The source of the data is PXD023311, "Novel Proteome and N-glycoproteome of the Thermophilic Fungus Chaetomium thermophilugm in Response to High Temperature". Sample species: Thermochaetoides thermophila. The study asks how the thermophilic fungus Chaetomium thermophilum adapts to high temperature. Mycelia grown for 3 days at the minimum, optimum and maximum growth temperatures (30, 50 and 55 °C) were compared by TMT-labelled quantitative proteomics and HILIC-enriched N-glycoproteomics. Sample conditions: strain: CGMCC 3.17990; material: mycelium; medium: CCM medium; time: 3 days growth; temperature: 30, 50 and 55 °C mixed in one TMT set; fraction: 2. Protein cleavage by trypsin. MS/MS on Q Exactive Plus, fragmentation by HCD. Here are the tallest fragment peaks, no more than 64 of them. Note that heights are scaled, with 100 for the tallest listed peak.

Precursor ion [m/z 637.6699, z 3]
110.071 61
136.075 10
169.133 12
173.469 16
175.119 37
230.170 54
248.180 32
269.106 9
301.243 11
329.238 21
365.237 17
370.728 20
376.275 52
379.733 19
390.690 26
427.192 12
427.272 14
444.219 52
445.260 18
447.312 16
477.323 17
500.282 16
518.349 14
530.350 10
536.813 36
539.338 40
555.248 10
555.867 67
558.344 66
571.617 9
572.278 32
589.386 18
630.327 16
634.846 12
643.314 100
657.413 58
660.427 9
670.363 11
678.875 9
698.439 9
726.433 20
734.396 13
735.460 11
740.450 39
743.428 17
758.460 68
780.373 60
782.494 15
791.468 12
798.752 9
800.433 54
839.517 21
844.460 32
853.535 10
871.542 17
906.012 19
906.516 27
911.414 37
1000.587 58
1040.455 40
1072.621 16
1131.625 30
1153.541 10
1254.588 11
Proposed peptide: (+229.16)-AGSIVTIEMHAQPGDR
Confidence: 0.99
Molecular formula: C78[13C]4H136N23[15N]O26S; Monoisotopic mass: 1909.9883 Da; Precursor mass error: -0.2 ppm; Matched intensity: 56%; Backbone bonds with an ion: 11 of 15; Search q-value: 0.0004; Protein's organism: Chaetomium thermophilum; Stretches of unproven order: A1-S3, P13-D15
Identified fragments: 110.071 -> imm. H | 175.119 -> y1 | 230.170 -> whole tag | 269.106 -> int MH | 390.690 -> y7^2+ | 427.192 -> y4-NH3 | 444.219 -> y4 | 445.260 -> b3 | 530.350 -> a4 | 555.248 -> y5-NH3 | 558.344 -> b4 | 572.278 -> y5 | 634.846 -> b10^2+ | 643.314 -> y6 | 657.413 -> b5 | 670.363 -> b11^2+ | 734.396 -> b12^2+ | 740.450 -> b6-H2O | 758.460 -> b6 | 780.373 -> y7 | 853.535 -> b7-H2O | 871.542 -> b7 | 911.414 -> y8 | 1000.587 -> b8 | 1040.455 -> y9 | 1131.625 -> b9 | 1153.541 -> y10 | 1254.588 -> y11